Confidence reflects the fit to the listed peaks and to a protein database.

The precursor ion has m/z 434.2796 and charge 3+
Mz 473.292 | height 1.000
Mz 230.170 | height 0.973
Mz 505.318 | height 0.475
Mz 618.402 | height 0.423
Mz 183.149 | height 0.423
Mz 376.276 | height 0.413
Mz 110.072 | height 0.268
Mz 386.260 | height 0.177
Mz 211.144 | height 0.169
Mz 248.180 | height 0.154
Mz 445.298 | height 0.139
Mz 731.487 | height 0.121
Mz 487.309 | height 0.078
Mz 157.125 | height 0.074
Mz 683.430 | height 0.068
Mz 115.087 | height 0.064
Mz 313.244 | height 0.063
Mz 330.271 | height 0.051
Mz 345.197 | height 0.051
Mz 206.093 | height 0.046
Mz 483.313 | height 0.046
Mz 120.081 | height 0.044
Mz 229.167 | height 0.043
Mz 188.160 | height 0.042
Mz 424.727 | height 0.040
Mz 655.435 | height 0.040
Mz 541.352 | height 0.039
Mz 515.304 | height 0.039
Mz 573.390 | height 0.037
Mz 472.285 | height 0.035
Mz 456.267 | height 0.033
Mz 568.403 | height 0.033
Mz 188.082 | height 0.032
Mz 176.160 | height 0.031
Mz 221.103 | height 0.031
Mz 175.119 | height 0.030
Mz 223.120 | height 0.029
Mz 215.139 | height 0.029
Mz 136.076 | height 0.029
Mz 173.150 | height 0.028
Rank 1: DK[+229.1629]LPLEK[+229.1629]
ID confidence: leaning
Alternative assignments: [+229.1629]-PRSLLEK[+229.1629] (doubtful)
More than one peptide fits the precursor and some of the fragments.
Ions assigned (top candidate): 183.149 = internal LP-CO | 211.144 = internal LP | 230.170 = whole tag | 376.276 = y1 | 445.298 = a2 | 456.267 = b2-NH3 | 473.292 = b2 | 487.309 = y2-H2O | 505.318 = y2 | 568.403 = internal K[+229.1629]LP | 618.402 = y3 | 655.435 = a4 | 683.430 = b4

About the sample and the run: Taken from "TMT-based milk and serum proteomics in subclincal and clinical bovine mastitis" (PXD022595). Source organism: Bos taurus. The sample: material: serum. The digestion used trypsin. The experiment used Q Exactive as its mass spectrometer.